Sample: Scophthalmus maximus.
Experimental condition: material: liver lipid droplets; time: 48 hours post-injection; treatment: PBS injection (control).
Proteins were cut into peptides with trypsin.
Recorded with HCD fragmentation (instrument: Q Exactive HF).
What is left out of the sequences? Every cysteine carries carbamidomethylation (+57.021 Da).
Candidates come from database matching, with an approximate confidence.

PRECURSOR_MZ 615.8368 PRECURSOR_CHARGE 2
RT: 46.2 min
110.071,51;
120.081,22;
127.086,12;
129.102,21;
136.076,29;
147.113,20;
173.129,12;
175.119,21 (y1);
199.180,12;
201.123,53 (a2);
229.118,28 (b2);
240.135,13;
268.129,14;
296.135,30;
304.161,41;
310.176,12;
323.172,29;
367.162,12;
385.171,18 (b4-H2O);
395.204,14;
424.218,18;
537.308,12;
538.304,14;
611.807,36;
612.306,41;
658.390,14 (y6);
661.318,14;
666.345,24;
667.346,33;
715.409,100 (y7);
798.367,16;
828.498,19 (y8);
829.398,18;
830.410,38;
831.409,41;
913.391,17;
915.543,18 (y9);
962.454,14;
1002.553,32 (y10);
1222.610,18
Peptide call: DLSSIGSSLPVR, probability 99%
Precursor error: -2.0 ppm
Backbone bonds with an ion: 6 of 11
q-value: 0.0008
Precursor neutral mass: 1229.659 Da
Residues the ladder does not order: D1-L2, S7-V11